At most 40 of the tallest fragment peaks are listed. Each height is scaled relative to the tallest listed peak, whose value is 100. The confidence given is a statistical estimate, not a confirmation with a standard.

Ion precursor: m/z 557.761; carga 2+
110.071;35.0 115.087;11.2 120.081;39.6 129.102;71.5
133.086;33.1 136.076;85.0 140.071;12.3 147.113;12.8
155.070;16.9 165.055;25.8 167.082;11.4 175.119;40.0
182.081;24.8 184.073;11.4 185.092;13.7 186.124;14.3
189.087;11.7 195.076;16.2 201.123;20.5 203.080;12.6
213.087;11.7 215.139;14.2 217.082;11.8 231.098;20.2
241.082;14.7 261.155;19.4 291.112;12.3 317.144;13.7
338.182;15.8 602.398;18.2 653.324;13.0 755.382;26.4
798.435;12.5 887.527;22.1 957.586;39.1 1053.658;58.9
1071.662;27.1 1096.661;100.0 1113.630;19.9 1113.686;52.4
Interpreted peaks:
- y1, 175.119
- y2, 338.182
- y6, 755.382
- b2, 231.098
- b2-H2O, 213.087
- imm(F), 120.081
- imm(Y), 136.076
Proposed peptide: ETEGNFVYR, confident, 99%
Modifications: none
Molecular formula: C49H71N13O17
Calculated monoisotopic mass: 1113.5091 Da
Share of listed intensity explained: 23%
Cleavages seen: 4 of 8
Precursor neutral mass: 1113.507 Da
Residues whose order the peaks leave open: E1-T2, G4-V7

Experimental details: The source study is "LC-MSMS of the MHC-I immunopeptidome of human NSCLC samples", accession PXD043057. The sample was sourced from Homo sapiens. Sample details: material: lung tumor tissue; clinical group: non-small cell lung carcinoma; extract: MHC class I immunoprecipitation (W6/32), eluted peptides. The experiment did not involve protease digestion of the sample. Acquisition was done on orbitrap.